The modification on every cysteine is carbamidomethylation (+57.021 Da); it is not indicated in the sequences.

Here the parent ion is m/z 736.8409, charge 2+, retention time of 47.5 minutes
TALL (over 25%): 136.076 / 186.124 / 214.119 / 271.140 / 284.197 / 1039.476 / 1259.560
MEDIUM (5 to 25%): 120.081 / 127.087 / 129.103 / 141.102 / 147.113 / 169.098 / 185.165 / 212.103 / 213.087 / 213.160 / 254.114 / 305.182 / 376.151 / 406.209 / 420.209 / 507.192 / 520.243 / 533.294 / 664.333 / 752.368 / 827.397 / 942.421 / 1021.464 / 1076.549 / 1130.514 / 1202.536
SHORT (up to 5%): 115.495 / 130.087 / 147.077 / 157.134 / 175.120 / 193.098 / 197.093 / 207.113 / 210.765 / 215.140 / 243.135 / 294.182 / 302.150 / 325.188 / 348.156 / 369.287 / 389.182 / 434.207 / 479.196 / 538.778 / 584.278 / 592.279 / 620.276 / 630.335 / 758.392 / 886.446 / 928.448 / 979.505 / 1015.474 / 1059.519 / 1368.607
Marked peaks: 214.12 is b2; 186.12 is a2; 1039.48 is y9; 271.14 is b3; 1259.56 is y11; 136.08 is immonium Y; 827.40 is y7; 129.10 is y1-H2O; 420.21 is y4; 533.29 is y5; 520.24 is y9 2+; 376.15 is internal-YPD; 507.19 is internal-PDYM; 305.18 is y3; 147.11 is y1; 406.21 is a4; 664.33 is y6; 254.11 is b3-NH3; 213.09 is internal-PD; 942.42 is y8; 1202.54 is y10; 1021.46 is y9-H2O; 620.28 is internal-PDYML; 197.09 is b2-NH3; 130.09 is y1-NH3; 434.21 is b4
Match: NVGYPDYMLDSAK (firm)
Molecular formula: C65H97N15O22S
Calculated monoisotopic mass: 1471.6653 Da
Mass error: +1.3 ppm
Intensity explained: 71%
Cleavages seen: 10 of 12
Source protein: Endothelin-converting enzyme 1-like (LOC116299037, A0A6P8I6D8)
Location: 467-479
Precursor neutral mass: 1471.667 Da
Stretches of unproven order: N1-V2, S11-A12

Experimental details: The biological source of the sample is Actinia fragacea. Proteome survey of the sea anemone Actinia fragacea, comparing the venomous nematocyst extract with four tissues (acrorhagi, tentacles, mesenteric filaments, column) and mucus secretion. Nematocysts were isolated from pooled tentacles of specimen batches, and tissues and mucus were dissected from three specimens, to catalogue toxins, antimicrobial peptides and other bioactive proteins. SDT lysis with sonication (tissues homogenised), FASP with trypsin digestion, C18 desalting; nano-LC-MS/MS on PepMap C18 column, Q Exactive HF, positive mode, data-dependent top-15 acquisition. Conditions of this sample: extract: SDT buffer protein extract, trypsin digest. The digestion used trypsin. Measured on Q Exactive HF (HCD).